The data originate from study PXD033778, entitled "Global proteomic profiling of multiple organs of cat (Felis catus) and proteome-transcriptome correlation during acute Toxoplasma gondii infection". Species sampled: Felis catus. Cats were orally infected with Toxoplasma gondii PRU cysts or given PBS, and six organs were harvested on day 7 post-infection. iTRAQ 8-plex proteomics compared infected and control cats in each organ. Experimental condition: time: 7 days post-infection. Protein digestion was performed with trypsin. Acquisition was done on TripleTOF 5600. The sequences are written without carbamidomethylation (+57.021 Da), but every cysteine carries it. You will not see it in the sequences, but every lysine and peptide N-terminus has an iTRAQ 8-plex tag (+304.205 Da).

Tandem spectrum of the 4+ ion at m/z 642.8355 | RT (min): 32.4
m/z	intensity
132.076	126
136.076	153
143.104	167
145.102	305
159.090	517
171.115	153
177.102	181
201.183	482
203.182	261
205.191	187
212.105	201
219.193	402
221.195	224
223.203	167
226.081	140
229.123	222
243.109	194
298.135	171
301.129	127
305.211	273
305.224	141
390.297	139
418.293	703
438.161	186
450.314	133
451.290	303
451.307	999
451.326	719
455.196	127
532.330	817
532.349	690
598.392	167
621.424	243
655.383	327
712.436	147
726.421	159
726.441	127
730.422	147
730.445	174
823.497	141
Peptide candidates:
* LNPTWNQPNQDTEAGFK (0.90)
Molecular formula: C100[13C]14H174N30[15N]2O35
Intensity explained: 30%
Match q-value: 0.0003
Source protein: MYG1 exonuclease (MYG1, A0ABI7Z8Z2)
Order not fixed by the main ion series: P3-T4, W5-E13, A14-G15
Explained peaks:
132.076	126	?
136.076	153	?
143.104	167	?
145.102	305	?
159.090	517	immonium W
171.115	153	?
177.102	181	?
201.183	482	?
203.182	261	?
205.191	187	?
212.105	201	?
219.193	402	?
221.195	224	?
223.203	167	?
226.081	140	?
229.123	222	?
243.109	194	?
298.135	171	?
301.129	127	?
305.211	273	?
305.224	141	?
390.297	139	a1
418.293	703	b1
438.161	186	?
450.314	133	?
451.290	303	?
451.307	999	?
451.326	719	y1
455.196	127	?
532.330	817	?
532.349	690	b2
598.392	167	y2
621.424	243	?
655.383	327	?
712.436	147	b4-H2O
726.421	159	?
726.441	127	y4
730.422	147	?
730.445	174	b4
823.497	141	?